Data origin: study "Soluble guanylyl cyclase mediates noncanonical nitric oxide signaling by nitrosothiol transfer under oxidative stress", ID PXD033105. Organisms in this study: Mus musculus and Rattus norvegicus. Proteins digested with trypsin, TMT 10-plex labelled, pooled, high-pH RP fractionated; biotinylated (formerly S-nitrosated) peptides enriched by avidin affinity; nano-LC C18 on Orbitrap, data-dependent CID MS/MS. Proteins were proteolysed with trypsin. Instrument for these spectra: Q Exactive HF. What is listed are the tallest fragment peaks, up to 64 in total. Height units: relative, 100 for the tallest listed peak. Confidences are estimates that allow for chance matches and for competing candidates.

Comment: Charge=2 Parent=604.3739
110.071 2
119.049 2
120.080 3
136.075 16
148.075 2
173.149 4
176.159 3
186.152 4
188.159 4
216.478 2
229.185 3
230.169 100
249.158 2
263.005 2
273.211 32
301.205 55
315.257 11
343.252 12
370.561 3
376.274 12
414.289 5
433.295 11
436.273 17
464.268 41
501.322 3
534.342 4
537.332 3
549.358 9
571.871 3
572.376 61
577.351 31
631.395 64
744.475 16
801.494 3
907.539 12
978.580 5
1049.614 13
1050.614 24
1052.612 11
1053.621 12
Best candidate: (+229.16)-AYLPTGK(+229.16), 99%
Chemical formula: C51[13C]8H96N10[15N]2O14
Mass error: -3.8 ppm
Cleavages seen: 6 of 6
Organism: Rattus norvegicus
Measured neutral mass: 1206.733 Da
Order taken from the database: none
Marked peaks: y1 376.274 | y2 433.295 | y3 534.342 | y4 631.395 | y5 744.475 | y6 907.539 | b1 301.205 | b2 464.268 | b3 577.351 | a1 273.211 | a2 436.273 | a3 549.358 | imm. Y 136.075 | cleaved tag 230.169